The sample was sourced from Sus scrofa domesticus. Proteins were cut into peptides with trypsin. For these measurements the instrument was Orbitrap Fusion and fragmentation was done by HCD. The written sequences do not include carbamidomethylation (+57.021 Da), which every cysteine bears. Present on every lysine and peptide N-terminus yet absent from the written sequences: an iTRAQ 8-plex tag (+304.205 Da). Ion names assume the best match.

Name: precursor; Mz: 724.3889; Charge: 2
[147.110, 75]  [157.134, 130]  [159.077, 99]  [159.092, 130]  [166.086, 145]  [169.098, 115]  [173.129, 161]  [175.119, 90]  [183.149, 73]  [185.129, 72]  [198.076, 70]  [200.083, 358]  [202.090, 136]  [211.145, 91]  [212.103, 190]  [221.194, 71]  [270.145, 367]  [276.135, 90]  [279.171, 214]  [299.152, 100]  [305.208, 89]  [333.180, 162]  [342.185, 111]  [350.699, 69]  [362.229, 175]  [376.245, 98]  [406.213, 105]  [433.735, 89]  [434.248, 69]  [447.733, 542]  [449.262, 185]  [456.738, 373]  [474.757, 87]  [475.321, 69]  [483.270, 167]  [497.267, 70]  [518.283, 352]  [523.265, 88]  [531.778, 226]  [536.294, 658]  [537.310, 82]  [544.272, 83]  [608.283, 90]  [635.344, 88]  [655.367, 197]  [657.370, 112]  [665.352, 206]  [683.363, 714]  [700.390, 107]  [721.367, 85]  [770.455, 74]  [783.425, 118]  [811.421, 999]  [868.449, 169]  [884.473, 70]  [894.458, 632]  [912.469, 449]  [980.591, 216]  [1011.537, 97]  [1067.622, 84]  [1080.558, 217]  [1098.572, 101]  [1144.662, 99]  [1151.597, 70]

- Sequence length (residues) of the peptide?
  It contains 11 residues.

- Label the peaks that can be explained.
  166.086 [y1+ +F], 279.171 [y2+ +L], 362.229 [b1+ +G], 449.262 [b2+ +S], 536.294 [b3+ +S], 683.363 [b4+ +F], 811.421 [b5+ +Q], 912.469 [b6+ +T], 1011.537 [b7+ +V], 1098.572 [b8+ +S], 518.283 [b3-H2O+], 665.352 [b4-H2O+], 894.458 [b6-H2O+], 1080.558 [b8-H2O+], 1151.597 [b9-H2O+], 655.367 [a4+], 783.425 [a5+], 884.473 [a6+], 157.134 [internal AL-CO], 159.077 [internal SA], 185.129 [internal AL], 276.135 [internal FQ]

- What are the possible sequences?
  - GSSFQTVSALF - 99%